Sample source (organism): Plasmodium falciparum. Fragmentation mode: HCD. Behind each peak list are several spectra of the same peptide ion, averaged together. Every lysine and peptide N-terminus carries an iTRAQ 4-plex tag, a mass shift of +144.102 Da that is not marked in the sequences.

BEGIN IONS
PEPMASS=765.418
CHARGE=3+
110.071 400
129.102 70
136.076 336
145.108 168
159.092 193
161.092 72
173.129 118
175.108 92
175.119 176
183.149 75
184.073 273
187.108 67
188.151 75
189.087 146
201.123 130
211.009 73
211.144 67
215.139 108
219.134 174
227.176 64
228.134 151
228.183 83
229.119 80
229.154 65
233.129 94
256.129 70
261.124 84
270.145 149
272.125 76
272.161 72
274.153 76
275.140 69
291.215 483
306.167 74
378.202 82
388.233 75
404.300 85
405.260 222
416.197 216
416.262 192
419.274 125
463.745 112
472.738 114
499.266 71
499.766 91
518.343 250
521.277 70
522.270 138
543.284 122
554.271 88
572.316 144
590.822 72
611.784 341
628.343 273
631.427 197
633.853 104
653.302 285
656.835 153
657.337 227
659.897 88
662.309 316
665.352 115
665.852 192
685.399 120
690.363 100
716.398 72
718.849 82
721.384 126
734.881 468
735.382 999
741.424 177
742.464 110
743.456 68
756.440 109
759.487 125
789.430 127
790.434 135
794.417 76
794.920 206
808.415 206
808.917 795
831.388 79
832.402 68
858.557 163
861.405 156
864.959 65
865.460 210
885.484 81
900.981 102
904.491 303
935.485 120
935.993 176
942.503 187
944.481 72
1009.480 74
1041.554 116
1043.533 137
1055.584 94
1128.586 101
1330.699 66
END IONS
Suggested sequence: WRDNDIYDTIVQLLNK, high, 99%
Mods: only the fixed ones
Monoisotopic mass: 2293.2310 Da
Intensity explained: 28%
Assigned peaks:
mz,ion
136.08,imm(Y)
145.11,tag ion
159.09,imm(W)
291.22,y1
388.23,y2-NH3
405.26,y2
416.20,b5++
472.74,b6++
518.34,y3
554.27,b7++
611.78,b8++
631.43,y4
653.30,b9-H2O++
662.31,b9++
718.85,b10++
742.46,y5-NH3
743.46,y5-NH3 13C
759.49,y5
831.39,b5
832.40,b5 13C
858.56,y6
904.49,y14++
944.48,b6